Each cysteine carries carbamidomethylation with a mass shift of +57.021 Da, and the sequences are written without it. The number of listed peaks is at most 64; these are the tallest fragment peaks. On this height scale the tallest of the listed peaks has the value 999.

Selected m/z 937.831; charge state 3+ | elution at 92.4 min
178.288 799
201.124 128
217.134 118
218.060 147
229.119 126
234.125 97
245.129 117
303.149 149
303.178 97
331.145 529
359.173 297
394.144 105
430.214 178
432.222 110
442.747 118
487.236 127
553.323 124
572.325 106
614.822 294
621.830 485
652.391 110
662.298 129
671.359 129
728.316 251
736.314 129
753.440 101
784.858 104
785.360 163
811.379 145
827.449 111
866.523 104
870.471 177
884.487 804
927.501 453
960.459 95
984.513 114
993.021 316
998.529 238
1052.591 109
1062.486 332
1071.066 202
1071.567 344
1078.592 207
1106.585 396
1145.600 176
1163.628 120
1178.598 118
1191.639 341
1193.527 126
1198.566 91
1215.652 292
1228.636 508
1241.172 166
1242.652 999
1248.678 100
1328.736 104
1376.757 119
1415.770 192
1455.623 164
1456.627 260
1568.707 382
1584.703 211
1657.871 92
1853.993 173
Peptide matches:
  CGIVGIAGVMPVNQSIYDALTVLQHR [99%]
Modifications: only the fixed ones | Matched intensity: 41% | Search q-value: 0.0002 | Observed mass: 2810.471 Da | Order not fixed by the main ion series: G8-V9, P11-V12, N13-Q14, D18-A19, L23-R26
Assignments: 884.487 (y25³⁺) | 331.145 (b3) | 927.501 (y16²⁺) | 1106.585 (y20²⁺) | 1071.567 (y19²⁺ isotope) | 1191.639 (y22²⁺) | 993.021 (y17²⁺) | 1215.652 (y10) | 1071.066 (y19²⁺) | 1415.770 (y12) | 430.214 (b4) | 1853.993 (y16) | 1241.172 (y23²⁺) | 303.149 (a3) | 218.060 (b2) | 671.359 (b7) | 487.236 (b5) | 553.323 (y4) | 984.513 (y17-NH3²⁺) | 827.449 (b9) | 652.391 (y5) | 1052.591 (y9) | 866.523 (y7) | 1328.736 (y11) | 753.440 (y6) | 1657.871 (y14)
Probable co-eluting peptide: NFQFASHMVM[+15.9949]FDLPFNPDLLEQR (3+, m/z 938.12): 303.178 (y2) | 432.222 (y3) | 870.471 (y7) | 1062.486 (b9) | 1228.636 (y10) | 1584.703 (b13)

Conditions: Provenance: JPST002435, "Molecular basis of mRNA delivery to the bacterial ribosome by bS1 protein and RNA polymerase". This sample is of Escherichia coli origin. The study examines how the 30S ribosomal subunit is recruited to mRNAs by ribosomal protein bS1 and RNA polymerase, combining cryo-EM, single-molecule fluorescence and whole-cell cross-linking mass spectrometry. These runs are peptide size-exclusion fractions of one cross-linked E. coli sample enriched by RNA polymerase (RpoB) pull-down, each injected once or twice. Recorded for this sample: fraction: peptide SEC fraction 7. The peptides result from digestion with trypsin. The peptide ions were fragmented by HCD; the mass spectrometer was Orbitrap Fusion Lumos.